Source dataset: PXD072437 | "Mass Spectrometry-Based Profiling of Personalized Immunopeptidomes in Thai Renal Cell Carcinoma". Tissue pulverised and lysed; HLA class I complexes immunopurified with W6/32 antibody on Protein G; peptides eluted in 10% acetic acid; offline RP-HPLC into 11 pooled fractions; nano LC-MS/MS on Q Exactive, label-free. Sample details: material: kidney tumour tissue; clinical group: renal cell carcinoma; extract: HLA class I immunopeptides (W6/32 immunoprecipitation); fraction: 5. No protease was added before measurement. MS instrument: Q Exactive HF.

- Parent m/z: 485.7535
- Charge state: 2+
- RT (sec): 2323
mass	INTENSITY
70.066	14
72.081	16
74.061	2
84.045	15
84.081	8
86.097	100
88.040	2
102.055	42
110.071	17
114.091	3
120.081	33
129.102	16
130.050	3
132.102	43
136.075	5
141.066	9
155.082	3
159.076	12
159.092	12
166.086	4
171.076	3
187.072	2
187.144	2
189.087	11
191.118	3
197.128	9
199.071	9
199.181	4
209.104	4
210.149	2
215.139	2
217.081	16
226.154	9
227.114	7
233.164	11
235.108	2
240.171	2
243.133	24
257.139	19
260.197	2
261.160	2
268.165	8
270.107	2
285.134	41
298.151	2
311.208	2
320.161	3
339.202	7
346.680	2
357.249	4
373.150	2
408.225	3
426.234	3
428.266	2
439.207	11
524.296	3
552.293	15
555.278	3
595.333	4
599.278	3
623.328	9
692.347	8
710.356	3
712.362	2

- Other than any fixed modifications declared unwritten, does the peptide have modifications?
  Nope.

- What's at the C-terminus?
  Leucine or isoleucine, L/I.

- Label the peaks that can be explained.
  70.066 is immonium P; 84.045 is immonium E-18; 86.097 is immonium L/I; 102.055 is immonium E; 110.071 is immonium H; 114.091 is y1-18; 120.081 is immonium F; 132.102 is y1; 141.066 is AS-18 internal; 155.082 is PG internal; 159.076 is AS internal; 189.087 is SE-28 internal; 199.071 is SE-18 internal; 217.081 is SE internal; 243.133 is y2-18; 257.139 is a2; 268.165 is PGL internal; 285.134 is b2; 339.202 is PGLA internal; 346.680 is b7-18(2+); 426.234 is PGLAS internal; 439.207 is b4; 524.296 is a5; 552.293 is b5; 555.278 is PGLASE internal; 595.333 is a6; 623.328 is b6; 692.347 is b7-18; 710.356 is b7

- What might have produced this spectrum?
  HFPGLASEL
Probability: 99%

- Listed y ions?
  y1.

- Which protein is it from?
  Up-regulator of cell proliferation (URGCP, Q8TCY9), residues 645 to 653.